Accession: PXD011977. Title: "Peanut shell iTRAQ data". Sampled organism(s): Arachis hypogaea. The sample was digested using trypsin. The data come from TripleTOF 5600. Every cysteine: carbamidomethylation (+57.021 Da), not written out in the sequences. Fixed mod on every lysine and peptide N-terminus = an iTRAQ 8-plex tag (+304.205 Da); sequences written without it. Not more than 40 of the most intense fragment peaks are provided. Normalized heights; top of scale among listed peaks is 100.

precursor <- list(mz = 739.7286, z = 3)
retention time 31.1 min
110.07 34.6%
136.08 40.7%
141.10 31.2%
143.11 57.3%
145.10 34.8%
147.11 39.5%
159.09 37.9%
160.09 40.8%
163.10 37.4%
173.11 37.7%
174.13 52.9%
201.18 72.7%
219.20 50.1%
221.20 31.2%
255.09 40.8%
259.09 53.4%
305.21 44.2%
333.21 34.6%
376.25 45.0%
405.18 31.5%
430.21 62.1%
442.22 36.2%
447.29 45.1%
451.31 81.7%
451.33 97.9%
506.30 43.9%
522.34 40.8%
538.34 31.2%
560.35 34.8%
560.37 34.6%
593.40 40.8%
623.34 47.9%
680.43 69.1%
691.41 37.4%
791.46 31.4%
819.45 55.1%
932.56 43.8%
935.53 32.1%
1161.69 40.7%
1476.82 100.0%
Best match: AALMQIQNDTFSAAK
Reliability: 0.99
Modified residues: only the fixed ones | Molecular formula: C83[13C]14H161N25[15N]2O29S | Precursor error: -20.0 ppm | Intensity explained: 22% | Precursor neutral mass: 2216.164 Da | Residues whose order the peaks leave open: Q5-I6, Q7-F11, S12-A14
Peak labels:
110.07 34.6% n/a
136.08 40.7% n/a
141.10 31.2% n/a
143.11 57.3% n/a
145.10 34.8% n/a
147.11 39.5% n/a
159.09 37.9% n/a
160.09 40.8% n/a
163.10 37.4% n/a
173.11 37.7% n/a
174.13 52.9% n/a
201.18 72.7% n/a
219.20 50.1% n/a
221.20 31.2% n/a
255.09 40.8% n/a
259.09 53.4% n/a
305.21 44.2% intact tag
333.21 34.6% n/a
376.25 45.0% b_1
405.18 31.5% n/a
430.21 62.1% n/a
442.22 36.2% n/a
447.29 45.1% b_2
451.31 81.7% n/a
451.33 97.9% y_1
506.30 43.9% n/a
522.34 40.8% n/a
538.34 31.2% n/a
560.35 34.8% n/a
560.37 34.6% b_3
593.40 40.8% n/a
623.34 47.9% n/a
680.43 69.1% y_4
691.41 37.4% b_4
791.46 31.4% n/a
819.45 55.1% n/a
932.56 43.8% b_6
935.53 32.1% n/a
1161.69 40.7% n/a
1476.82 100.0% n/a